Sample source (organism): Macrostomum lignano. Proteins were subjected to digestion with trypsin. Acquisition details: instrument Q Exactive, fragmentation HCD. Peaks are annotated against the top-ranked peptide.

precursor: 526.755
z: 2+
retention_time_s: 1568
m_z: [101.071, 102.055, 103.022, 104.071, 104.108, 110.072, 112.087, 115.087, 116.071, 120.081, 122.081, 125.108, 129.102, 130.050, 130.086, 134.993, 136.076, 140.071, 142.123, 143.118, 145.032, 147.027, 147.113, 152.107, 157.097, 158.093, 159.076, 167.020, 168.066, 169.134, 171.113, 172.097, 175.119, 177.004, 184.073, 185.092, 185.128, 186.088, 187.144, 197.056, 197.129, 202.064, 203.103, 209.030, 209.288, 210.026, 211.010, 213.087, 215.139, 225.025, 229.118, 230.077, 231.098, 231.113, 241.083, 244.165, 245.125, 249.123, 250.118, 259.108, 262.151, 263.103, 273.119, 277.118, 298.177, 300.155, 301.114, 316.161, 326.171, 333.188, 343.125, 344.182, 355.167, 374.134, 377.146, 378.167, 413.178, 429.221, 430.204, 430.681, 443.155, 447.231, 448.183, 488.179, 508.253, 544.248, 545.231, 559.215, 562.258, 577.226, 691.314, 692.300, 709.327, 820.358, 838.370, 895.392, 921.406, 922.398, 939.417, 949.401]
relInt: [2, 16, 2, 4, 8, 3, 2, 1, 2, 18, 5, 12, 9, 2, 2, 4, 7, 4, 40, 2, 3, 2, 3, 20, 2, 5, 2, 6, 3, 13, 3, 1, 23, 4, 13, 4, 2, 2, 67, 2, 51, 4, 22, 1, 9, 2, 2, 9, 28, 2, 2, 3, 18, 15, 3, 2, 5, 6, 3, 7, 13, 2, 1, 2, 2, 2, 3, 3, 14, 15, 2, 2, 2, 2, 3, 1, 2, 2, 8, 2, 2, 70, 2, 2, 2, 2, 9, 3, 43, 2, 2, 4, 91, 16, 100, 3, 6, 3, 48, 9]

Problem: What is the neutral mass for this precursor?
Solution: The calculation (m/z − 1.00728) × 2 returns 1051.495 Da.

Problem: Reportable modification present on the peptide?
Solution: None to report.

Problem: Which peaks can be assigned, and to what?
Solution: 102.055 is immonium E, 112.087 is immonium R-NH3, 120.081 is immonium F, 158.093 is y1-NH3, 159.076 is int AS, 175.119 is y1, 186.088 is int NA, 187.144 is a2, 197.129 is b2-H2O, 203.103 is int TE-CO, 213.087 is int TE-H2O, 215.139 is b2, 230.077 is int DN, 231.098 is int TE, 245.125 is y2-NH3, 249.123 is int EF-CO, 259.108 is int EF-H2O, 262.151 is y2, 263.103 is int FD, 273.119 is y5-NH3++, 277.118 is int EF, 301.114 is int DNA, 316.161 is y3-NH3, 326.171 is b3-H2O, 333.188 is y3, 344.182 is b3, 355.167 is y6++, 377.146 is int FDN, 378.167 is int TEF, 429.221 is y4-H2O, 430.204 is y4-NH3, 447.231 is y4, 448.183 is int FDNA, 544.248 is y5-H2O, 545.231 is y5-NH3, 562.258 is y5, 691.314 is y6-H2O, 692.300 is y6-NH3, 709.327 is y6, 820.358 is y7-H2O, 838.370 is y7, 921.406 is y8-H2O, 922.398 is y8-NH3, 939.417 is y8

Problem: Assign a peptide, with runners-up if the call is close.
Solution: {"LTEFDNASR": "99%"}

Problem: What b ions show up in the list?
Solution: b2 and b3.

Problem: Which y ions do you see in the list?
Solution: y1, y2, y3, y4, y5, y6, y7 and y8.

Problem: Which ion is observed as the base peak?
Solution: Peak m/z 838.370 -> y7: the last 7 residues (EFDNASR), charge 1+.

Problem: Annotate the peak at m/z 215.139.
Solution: At m/z 215.139: b2, corresponding to the first 2 residues (LT), charge 1+.